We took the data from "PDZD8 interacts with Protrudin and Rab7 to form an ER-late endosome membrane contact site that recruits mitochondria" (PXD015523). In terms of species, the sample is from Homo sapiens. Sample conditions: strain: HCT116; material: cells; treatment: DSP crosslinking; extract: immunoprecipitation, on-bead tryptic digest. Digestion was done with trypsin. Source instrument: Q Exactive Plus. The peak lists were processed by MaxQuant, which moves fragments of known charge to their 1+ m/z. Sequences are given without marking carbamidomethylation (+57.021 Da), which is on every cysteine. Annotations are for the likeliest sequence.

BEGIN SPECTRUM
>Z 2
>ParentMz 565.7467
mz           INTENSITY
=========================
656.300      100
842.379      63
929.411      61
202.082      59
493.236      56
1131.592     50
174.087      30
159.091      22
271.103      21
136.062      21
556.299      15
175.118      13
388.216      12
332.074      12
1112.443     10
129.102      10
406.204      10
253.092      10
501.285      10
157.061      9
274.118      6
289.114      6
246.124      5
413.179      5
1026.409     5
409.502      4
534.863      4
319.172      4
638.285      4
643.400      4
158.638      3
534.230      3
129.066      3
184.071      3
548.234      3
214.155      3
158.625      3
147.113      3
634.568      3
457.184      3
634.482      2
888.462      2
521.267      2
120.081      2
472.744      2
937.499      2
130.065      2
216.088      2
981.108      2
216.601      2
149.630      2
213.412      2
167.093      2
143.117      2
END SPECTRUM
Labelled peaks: 175.118: y(1), 319.172: y(3), 406.204: y(4), 493.236: y(5), 656.300: y(6), 842.379: y(7), 929.411: y(8), 202.082: b(2), 289.114: b(3), 638.285: y(6)-H2O, 413.179: y(7)-NH3^2, 184.071: b(2)-H2O, 271.103: b(3)-H2O, 457.184: b(4)-H2O, 174.087: a(2), 246.124: int(SW-CO), 274.118: int(SW), 159.091: Imm-W
Best hit: NSSWYSSGSR
Confidence: 0.99
Molecular formula: C47H67N15O18 | Calculated monoisotopic mass: 1129.4789 Da | Bonds covered: 7 of 9 | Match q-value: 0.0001 | Source protein: Spermatogenesis-associated serine-rich protein 2 (SPATS2, Q86XZ4) | Position in protein: 478-487 | Measured neutral mass: 1129.479 Da